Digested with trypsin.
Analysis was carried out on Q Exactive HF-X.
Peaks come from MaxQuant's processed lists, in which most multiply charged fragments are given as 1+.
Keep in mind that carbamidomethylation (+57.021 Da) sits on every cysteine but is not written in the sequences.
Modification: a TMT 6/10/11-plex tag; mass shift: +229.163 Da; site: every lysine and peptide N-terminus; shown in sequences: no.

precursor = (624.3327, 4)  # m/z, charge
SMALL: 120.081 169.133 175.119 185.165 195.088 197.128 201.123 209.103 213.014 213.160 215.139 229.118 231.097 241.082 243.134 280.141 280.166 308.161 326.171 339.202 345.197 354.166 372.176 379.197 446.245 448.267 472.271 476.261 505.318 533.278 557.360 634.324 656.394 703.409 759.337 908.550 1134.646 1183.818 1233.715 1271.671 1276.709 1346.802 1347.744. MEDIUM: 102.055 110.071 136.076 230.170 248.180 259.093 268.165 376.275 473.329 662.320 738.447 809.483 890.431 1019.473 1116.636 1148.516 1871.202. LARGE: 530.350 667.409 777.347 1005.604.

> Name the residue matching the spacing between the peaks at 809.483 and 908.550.
Delta = 99.067; match: valine (V) (residue mass 99.068).

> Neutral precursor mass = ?
From (m/z − 1.00728) × 4 we get 2493.302 Da.

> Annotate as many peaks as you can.
376.275 y1+ +K, 473.329 y2+ +P, 530.350 y3+ +G, 667.409 y4+ +H, 738.447 y5+ +A, 809.483 y6+ +A, 908.550 y7+ +V, 1005.604 y8+ +P, 1134.646 y9+ +E, 1233.715 y10+ +V, 1346.802 y11+ +L, 345.197 b1+ +D, 446.245 b2+ +T, 533.278 b3+ +S, 662.320 b4+ +E, 777.347 b5+ +D, 890.431 b6+ +I, 1019.473 b7+ +E, 1148.516 b8+ +E, 1116.636 y9-H2O+, 759.337 b5-H2O+, 634.324 a4+, 169.133 internal PV-CO, 185.165 internal LV-CO, 195.088 internal HG, 197.128 internal PV, 201.123 internal DI-CO, 209.103 internal AH, 213.160 internal LV, 215.139 internal IE-CO, 229.118 internal DI, 231.097 internal EE-CO, 241.082 internal EE-H2O, 243.134 internal IE, 259.093 internal EE, 268.165 internal PVA, 280.141 internal AAH, 308.161 internal VEP-H2O, 326.171 internal VEP, 339.202 internal PVAA, 354.166 internal IEE-H2O, 372.176 internal IEE, 476.261 internal PVAAH, 102.055 immonium E, 110.071 immonium H, 230.170 cleaved tag

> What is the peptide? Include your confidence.
DTSEDIEELVEPVAAHGPK (prob. 99%)

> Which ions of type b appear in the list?
b1, b2, b3, b4, b5, b6, b7 and b8.